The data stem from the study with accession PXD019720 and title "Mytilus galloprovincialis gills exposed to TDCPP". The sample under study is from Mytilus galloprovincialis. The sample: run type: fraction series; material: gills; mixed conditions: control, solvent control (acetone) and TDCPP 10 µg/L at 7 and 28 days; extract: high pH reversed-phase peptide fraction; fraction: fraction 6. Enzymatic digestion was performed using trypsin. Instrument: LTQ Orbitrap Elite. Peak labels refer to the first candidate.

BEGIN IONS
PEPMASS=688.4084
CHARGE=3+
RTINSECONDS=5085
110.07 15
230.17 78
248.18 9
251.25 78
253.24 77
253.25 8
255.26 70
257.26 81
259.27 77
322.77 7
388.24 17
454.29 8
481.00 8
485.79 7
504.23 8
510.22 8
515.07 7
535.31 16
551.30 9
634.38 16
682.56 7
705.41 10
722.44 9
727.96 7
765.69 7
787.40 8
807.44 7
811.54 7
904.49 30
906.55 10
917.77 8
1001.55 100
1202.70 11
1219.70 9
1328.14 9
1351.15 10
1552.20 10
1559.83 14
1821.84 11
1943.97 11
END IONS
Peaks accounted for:
807.44  y5
904.49  y6
1001.55  y7
388.24  b2
535.31  b3
634.38  b4
705.41  b5
230.17  tag ion
Likeliest peptide: [TMT6plex]-SAFVAK[TMT6plex]PPSEQSK[TMT6plex]
Est. probability: 0.99
Not ruled out: none in contention
Calculated monoisotopic mass: 2062.2031 Da; Intensity explained: 31%; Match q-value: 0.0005; Taxon: Mytilus galloprovincialis; Order not fixed by the main ion series: S1-A2, S9-K13